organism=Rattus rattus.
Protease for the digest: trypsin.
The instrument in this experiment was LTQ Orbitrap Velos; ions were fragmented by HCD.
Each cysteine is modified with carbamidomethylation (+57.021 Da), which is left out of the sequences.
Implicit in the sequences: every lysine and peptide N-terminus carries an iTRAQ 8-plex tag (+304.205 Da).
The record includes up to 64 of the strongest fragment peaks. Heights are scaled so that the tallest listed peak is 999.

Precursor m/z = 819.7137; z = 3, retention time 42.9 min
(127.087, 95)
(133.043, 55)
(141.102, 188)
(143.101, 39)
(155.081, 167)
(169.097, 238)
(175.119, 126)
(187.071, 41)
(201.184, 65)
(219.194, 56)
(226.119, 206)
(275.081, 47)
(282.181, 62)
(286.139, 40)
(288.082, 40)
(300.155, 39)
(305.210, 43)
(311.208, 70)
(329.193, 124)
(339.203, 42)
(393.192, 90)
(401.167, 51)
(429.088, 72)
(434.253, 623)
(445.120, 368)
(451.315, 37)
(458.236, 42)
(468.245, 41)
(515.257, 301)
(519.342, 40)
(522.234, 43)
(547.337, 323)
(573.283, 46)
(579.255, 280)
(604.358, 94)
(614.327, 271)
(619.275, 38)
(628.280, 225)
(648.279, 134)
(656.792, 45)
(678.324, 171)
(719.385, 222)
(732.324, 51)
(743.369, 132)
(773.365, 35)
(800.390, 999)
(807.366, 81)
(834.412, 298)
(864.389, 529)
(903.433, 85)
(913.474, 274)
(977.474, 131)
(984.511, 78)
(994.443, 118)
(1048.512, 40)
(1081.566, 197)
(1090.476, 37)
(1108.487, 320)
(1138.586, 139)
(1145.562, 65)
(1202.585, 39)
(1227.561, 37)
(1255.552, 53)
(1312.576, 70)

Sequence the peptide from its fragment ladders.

Given a precursor m/z of 819.7137 and a charge of 3+, the neutral mass equals 2456.119 Da.

y series, read from the C-terminus, starting from water plus a proton (19.018):
y1 175.119: +156.101 = R
y3 393.192: +218.073 = maybe A + M(+15.99), or M + S; order not shown
y4 522.234: +129.042 = E
y5 579.255: +57.021 = G
y6 678.324: +99.069 = V
y7 807.366: +129.042 = E
y8 864.389: +57.023 = G
y9 977.474: +113.085 = L/I
y10 1048.512: +71.038 = A
y11 1145.562: +97.050 = P
y12 1202.585: +57.023 = G
Delta (MH+ - last y): 1254.54 = unidentified residues

b series, N-terminal residue first, counted from a proton (1.007):
b1 434.253: +433.246 = E with the terminal +304.21
b2 547.337: +113.084 = L/I
b3 604.358: +57.021 = G
b4 719.385: +115.027 = D
b5 834.412: +115.027 = D
b6 994.443: +160.031 = C(+57.02)
b7 1108.487: +114.044 = N
b8 1255.552: +147.065 = F
b9 1312.576: +57.024 = G

These steps get as far as ELGDDCNFGPALGEVGE{218.073}R, leaving the gaps open. Each L may be isoleucine.

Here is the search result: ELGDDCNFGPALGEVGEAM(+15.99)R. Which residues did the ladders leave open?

AM(+15.99) accounts for the 218.073 gap (calc. 218.073).
The whole peptide comes to 2456.125 Da, against 2456.119 measured.

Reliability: very high, 99%
Explained peaks: 127.087 -> int GP-CO; 133.043 -> Imm-C(cam); 141.102 -> int PA-CO; 155.081 -> int GP; 169.097 -> int PA; 175.119 -> y1; 187.071 -> int GE; 226.119 -> int GPA; 275.081 -> int CN; 282.181 -> int PAL; 286.139 -> int LGD; 288.082 -> int GDD; 300.155 -> int LGE; 305.210 -> whole tag; 329.193 -> y3-CH4SO; 339.203 -> int GPAL; 393.192 -> y3; 401.167 -> int LGDD; 434.253 -> b1; 458.236 -> y4-CH4SO; 468.245 -> int PALGE; 515.257 -> y5-CH4SO; 519.342 -> a2; 522.234 -> y4; 547.337 -> b2; 573.283 -> y11++; 579.255 -> y5; 604.358 -> b3; 614.327 -> y6-CH4SO; 678.324 -> y6; 719.385 -> b4; 743.369 -> y7-CH4SO; 800.390 -> y8-CH4SO; 807.366 -> y7; 834.412 -> b5; 864.389 -> y8; 913.474 -> y9-CH4SO; 977.474 -> y9; 984.511 -> y10-CH4SO; 994.443 -> b6; 1048.512 -> y10; 1081.566 -> y11-CH4SO; 1090.476 -> b7-H2O; 1108.487 -> b7; 1138.586 -> y12-CH4SO; 1145.562 -> y11; 1202.585 -> y12; 1227.561 -> a8; 1255.552 -> b8; 1312.576 -> b9